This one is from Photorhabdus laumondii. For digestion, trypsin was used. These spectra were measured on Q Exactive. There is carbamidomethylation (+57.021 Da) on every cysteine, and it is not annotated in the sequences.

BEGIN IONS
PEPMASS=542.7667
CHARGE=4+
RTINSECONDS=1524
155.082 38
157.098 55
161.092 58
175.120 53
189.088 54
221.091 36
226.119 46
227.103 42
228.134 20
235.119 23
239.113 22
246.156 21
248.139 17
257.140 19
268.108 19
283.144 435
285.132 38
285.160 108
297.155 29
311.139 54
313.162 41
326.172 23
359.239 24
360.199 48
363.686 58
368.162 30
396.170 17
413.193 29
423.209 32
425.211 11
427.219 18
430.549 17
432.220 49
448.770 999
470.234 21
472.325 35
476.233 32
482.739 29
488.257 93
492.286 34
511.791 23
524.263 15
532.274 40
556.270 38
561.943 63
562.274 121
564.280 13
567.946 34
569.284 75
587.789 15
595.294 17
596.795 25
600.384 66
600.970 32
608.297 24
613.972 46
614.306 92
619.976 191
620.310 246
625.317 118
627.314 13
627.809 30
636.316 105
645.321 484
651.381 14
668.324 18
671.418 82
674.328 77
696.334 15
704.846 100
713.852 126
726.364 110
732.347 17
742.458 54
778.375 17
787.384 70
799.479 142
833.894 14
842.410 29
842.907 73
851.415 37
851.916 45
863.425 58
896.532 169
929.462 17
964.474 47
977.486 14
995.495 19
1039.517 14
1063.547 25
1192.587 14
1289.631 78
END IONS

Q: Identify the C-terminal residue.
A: R, that is, arginine.

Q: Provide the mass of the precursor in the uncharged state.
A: The m/z less the proton mass (1.00728), all multiplied by 4, is 2167.038 Da.

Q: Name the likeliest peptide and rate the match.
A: FYGVQFHPEVTHTHQGQR
Estimated confidence: 99%

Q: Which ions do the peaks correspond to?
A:
m/z 645.321: y11^2+
m/z 283.144: a2
m/z 620.310: y16^3+ M+1
m/z 619.976: y16^3+
m/z 713.852: y12^2+
m/z 625.317: y5
m/z 726.364: y6
m/z 285.160: int GVQ
m/z 636.316: y11-H2O^2+
m/z 704.846: y12-H2O^2+
m/z 488.257: y4
m/z 1289.631: y11
m/z 674.328: y17^3+
m/z 842.907: y14-NH3^2+
m/z 787.384: y13^2+
m/z 363.686: y6^2+
m/z 863.425: y7
m/z 157.098: int GV
m/z 311.139: b2
m/z 175.120: y1
m/z 432.220: y7^2+
m/z 360.199: y3
m/z 964.474: y8
m/z 851.916: y14^2+ M+1
m/z 227.103: int PE
m/z 313.162: y5^2+
m/z 532.274: y9^2+
m/z 285.132: int FH
m/z 851.415: y14^2+
m/z 221.091: int YG
m/z 567.946: y14^3+
m/z 600.970: y15^3+
m/z 423.209: y7-H2O^2+
m/z 476.233: y12^3+
m/z 368.162: b3
m/z 482.739: y8^2+
m/z 842.410: y14-H2O^2+
m/z 413.193: int QFH
m/z 596.795: y10^2+
m/z 1063.547: y9
m/z 608.297: y5-NH3
m/z 326.172: int PEV
m/z 235.119: int HP
m/z 239.113: int TH
m/z 228.134: int VQ
m/z 257.140: int FH-CO
m/z 427.219: int PEVT
m/z 595.294: b5
m/z 778.375: y13-H2O^2+
m/z 929.462: y16^2+
m/z 430.549: y11^3+
m/z 587.789: y10-H2O^2+
m/z 1192.587: y10
m/z 564.280: int PEVTH
Likely interfering peptide: TSPGAAQLIAR [z=2] - b2 189.088, y2 246.156, y3 359.239, y4 472.325, y5 600.384, y6 671.418, y7 742.458, y8 799.479, y9 896.532